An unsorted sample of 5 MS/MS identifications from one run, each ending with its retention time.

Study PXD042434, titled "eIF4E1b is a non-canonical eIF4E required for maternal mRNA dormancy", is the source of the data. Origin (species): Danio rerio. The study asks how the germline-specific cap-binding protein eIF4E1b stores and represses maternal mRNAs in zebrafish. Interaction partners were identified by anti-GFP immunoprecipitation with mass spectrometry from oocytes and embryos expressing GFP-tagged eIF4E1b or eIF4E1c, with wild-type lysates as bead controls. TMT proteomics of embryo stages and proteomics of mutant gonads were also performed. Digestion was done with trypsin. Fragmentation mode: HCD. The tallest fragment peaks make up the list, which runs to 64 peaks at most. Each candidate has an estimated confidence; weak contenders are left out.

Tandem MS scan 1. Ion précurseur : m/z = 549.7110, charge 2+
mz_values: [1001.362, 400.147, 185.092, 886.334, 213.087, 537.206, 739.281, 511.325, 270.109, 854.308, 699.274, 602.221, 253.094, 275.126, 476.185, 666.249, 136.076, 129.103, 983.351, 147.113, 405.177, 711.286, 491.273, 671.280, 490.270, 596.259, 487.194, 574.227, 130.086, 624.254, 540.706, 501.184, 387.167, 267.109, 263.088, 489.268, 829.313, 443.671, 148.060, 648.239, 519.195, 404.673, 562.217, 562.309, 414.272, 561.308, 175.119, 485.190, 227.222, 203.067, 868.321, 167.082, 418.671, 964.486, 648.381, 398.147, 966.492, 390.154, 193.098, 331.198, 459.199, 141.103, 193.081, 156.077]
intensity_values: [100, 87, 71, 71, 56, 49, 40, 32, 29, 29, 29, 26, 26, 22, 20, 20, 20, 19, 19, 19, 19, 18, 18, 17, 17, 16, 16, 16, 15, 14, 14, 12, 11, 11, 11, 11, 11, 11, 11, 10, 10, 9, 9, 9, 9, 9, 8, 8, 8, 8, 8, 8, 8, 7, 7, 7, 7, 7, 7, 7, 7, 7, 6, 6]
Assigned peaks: 136.076 = imm. Y, 148.060 = y(1), 185.092 = a(2), 213.087 = b(2), 253.094 = int. HD, 263.088 = y(2), 267.109 = int. EH, 270.109 = b(3), 275.126 = int. HH, 390.154 = int. HHD, 400.147 = y(3), 418.671 = b(7)²⁺, 443.671 = y(7)²⁺, 476.185 = b(8)²⁺, 487.194 = int. GYEH, 501.184 = y(8)²⁺, 519.195 = y(4)-H2O, 537.206 = y(4), 540.706 = parent-H2O²⁺, 562.217 = b(5), 648.239 = y(5)-H2O, 666.249 = y(5), 671.280 = a(6), 699.274 = b(6), 829.313 = y(6), 868.321 = y(7)-H2O, 886.334 = y(7), 983.351 = y(8)-H2O, 1001.362 = y(8)
Suggested sequence: PDGYEHHDE (prob. 0.99)
Retention time: 29.8 min

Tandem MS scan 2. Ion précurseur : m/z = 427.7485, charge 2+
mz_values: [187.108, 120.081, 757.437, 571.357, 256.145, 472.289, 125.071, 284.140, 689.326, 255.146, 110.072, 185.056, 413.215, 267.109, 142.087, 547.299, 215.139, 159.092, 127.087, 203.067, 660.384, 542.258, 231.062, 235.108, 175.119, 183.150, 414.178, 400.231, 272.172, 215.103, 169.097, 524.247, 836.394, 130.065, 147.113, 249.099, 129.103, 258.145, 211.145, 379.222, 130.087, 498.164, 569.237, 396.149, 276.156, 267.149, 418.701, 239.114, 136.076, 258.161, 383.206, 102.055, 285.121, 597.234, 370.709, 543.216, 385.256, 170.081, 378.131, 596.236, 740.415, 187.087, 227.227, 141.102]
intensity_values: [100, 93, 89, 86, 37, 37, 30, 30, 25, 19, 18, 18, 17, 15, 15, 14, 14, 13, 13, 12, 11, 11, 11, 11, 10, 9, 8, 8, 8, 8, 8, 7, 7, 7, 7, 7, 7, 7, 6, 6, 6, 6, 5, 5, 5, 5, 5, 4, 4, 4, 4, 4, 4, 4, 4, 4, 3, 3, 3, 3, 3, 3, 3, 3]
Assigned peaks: 159.092 = imm. W, 175.119 = y(1), 255.146 = y(2)-NH3, 256.145 = a(2), 272.172 = y(2), 284.140 = b(2), 370.709 = y(6)-NH3²⁺, 379.222 = y(6)²⁺, 383.206 = b(3), 385.256 = y(3), 472.289 = y(4), 571.357 = y(5), 740.415 = y(6)-NH3, 757.437 = y(6)
Suggested sequence: PWVSLPR (prob. 0.99)
Retention time: 67.0 min

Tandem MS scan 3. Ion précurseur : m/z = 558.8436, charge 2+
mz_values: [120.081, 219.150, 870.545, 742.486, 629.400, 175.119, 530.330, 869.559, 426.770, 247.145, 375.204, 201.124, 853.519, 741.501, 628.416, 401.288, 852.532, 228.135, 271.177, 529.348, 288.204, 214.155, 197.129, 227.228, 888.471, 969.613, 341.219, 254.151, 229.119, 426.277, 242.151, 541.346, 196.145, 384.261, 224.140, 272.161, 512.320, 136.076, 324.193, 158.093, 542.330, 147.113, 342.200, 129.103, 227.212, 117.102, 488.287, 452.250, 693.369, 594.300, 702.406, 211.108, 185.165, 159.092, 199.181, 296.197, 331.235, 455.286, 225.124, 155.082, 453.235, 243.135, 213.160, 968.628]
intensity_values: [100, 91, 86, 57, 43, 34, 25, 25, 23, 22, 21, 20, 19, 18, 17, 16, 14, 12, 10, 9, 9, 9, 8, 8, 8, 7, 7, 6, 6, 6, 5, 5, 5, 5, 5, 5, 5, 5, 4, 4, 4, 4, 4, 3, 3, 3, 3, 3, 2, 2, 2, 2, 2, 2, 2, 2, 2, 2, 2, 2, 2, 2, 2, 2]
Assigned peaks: 120.081 = imm. F, 158.093 = y(1)-NH3, 175.119 = y(1), 185.165 = int. LV-CO, 201.124 = int. VQ(deam)-CO, 213.160 = int. LV, 214.155 = int. QL-CO, 219.150 = a(2), 228.135 = int. VQ, 229.119 = int. VQ(deam), 242.151 = int. QL, 243.135 = int. Q(deam)L, 247.145 = b(2), 271.177 = y(2)-NH3, 288.204 = y(2), 341.219 = int. VQL, 375.204 = b(3), 384.261 = y(3)-NH3, 401.288 = y(3), 455.286 = int. LVQ(deam)L, 488.287 = b(4), 512.320 = y(4)-H2O, 530.330 = y(4), 629.400 = y(5), 742.486 = y(6), 853.519 = y(7)-NH3, 870.545 = y(7), 969.613 = y(8)
Suggested sequence: FVQLVQ(deam)LLR (prob. 0.98)
Retention time: 99.4 min

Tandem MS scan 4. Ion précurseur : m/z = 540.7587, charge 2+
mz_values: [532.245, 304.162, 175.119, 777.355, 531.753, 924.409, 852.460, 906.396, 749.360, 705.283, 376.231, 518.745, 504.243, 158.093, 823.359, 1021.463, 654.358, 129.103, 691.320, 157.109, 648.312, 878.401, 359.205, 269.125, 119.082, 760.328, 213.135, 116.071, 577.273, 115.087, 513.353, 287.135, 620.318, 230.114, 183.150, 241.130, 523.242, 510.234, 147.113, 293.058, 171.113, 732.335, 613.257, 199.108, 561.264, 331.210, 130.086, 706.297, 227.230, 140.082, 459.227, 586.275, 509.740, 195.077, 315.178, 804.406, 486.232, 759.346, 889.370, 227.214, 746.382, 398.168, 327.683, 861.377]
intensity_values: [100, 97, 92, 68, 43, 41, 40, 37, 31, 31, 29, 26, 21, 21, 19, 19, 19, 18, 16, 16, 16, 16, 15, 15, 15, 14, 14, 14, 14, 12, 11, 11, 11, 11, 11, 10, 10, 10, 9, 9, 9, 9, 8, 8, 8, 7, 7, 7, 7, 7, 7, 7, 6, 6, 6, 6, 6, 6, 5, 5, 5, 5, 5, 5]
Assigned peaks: 157.109 = y(1)-H2O, 158.093 = y(1)-NH3, 175.119 = y(1), 241.130 = b(2)-NH3, 287.135 = y(2)-NH3, 304.162 = y(2), 331.210 = a(3), 359.205 = b(3), 486.232 = y(4)-H2O, 504.243 = y(4), 531.753 = parent-H2O²⁺, 532.245 = parent-NH3²⁺, 577.273 = b(4), 620.318 = a(5), 648.312 = b(5), 705.283 = y(5)-NH3, 749.360 = a(6), 759.346 = b(6)-H2O, 760.328 = b(6)-NH3, 777.355 = b(6), 823.359 = y(6), 878.401 = a(7), 889.370 = b(7)-NH3, 906.396 = b(7), 924.409 = y(7)
Suggested sequence: RTTW(diox)AEER (prob. 0.90)
Retention time: 19.6 min

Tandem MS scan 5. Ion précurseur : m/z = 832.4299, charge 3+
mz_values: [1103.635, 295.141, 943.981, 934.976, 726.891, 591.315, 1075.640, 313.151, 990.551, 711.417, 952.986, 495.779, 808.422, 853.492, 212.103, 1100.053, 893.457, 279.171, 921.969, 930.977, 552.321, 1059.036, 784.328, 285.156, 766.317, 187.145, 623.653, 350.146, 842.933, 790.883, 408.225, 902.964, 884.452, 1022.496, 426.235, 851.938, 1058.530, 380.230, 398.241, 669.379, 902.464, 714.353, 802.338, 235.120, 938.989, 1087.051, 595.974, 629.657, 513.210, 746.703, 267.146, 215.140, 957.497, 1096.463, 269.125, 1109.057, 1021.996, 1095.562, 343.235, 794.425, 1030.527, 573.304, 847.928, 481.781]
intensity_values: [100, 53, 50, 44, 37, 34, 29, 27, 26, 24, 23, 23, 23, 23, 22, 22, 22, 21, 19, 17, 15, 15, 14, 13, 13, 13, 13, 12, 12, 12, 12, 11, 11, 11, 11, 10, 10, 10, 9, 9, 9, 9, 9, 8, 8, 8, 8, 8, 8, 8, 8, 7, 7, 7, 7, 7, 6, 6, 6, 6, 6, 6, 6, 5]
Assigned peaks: 187.145 = int. TL-CO, 212.103 = int. PGG, 215.140 = int. TL, 235.120 = int. PH, 279.171 = y(2), 313.151 = int. TPGG, 350.146 = int. PHD, 426.235 = int. PGGTL, 495.779 = b(9)²⁺, 513.210 = int. PHDY, 552.321 = b(10)²⁺, 573.304 = y(6)-H2O, 591.315 = y(6), 669.379 = b(12)²⁺, 711.417 = b(6), 726.891 = b(13)²⁺, 808.422 = b(14)²⁺, 842.933 = b(15)-H2O²⁺, 851.938 = b(15)²⁺, 853.492 = b(8), 893.457 = b(16)-H2O²⁺, 902.464 = b(16)²⁺, 902.964 = b(16)²⁺+i, 943.981 = b(17)-H2O²⁺, 952.986 = b(17)²⁺, 990.551 = b(9), 1058.530 = b(20)²⁺, 1059.036 = b(20)²⁺+i, 1075.640 = a(10), 1100.053 = b(21)-H2O²⁺, 1103.635 = b(10), 1109.057 = b(21)²⁺
Suggested sequence: RVILNDAAHLPHDYSTTPGGTLF (prob. 0.99)
Retention time: 77.9 min